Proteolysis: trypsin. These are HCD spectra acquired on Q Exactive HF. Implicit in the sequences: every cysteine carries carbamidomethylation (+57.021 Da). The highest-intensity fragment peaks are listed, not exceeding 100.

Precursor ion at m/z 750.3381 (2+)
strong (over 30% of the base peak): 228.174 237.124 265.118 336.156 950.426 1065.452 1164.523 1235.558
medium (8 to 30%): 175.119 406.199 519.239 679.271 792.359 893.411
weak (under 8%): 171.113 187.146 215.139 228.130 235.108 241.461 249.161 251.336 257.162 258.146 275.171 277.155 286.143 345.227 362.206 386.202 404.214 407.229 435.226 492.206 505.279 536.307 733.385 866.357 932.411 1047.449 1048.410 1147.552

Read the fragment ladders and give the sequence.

The precursor at m/z 750.3381, charge 2+, has a neutral mass of 1498.662 Da.

y-ion ladder, read starting at the C-terminus, from H2O plus a proton (19.018):
y2 275.171: +256.153 = a gap consistent with K + Q
y3 404.214: +129.043 = E
y4 519.239: +115.025 = D
y5 679.271: +160.032 = C(+57.02)
y6 792.359: +113.088 = L/I
y7 893.411: +101.052 = T
y8 950.426: +57.015 = G
y9 1065.452: +115.026 = D
y10 1164.523: +99.071 = V
y11 1235.558: +71.035 = A
Last y ion to whole peptide (MH+): 264.11 = a gap consistent with T + Y

The b ions, taken from the N-terminus, build up from a proton (1.007):
b2 265.118: +264.111 = a gap consistent with T + Y
b3 336.156: +71.038 = A
b4 435.226: +99.070 = V

Reading, N- to C-terminus: <264.111>AVDGTLCDE<256.153> (unresolved stretches are given as masses). Leu and Ile weigh the same, so both are written L.

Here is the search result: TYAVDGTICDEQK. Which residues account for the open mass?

Gap 264.111 -> TY (264.111)
Gap 256.153 -> QK (256.154)
The peptide's calculated mass is 1498.661 Da.

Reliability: 0.99
Peak assignments:
m/z 275.171: y2 +QK
m/z 404.214: y3 +E
m/z 519.239: y4 +D
m/z 679.271: y5 +C
m/z 792.359: y6 +I
m/z 893.411: y7 +T
m/z 950.426: y8 +G
m/z 1065.452: y9 +D
m/z 1164.523: y10 +V
m/z 1235.558: y11 +A
m/z 265.118: b2 +TY
m/z 336.156: b3 +A
m/z 435.226: b4 +V
m/z 257.162: y2-H2O
m/z 258.146: y2-NH3
m/z 386.202: y3-H2O
m/z 932.411: y8-H2O
m/z 1047.449: y9-H2O
m/z 237.124: a2
m/z 407.229: a4
m/z 171.113: internal AV
m/z 187.146: internal TI-CO
m/z 215.139: internal TI
m/z 235.108: internal YA
m/z 286.143: internal AVD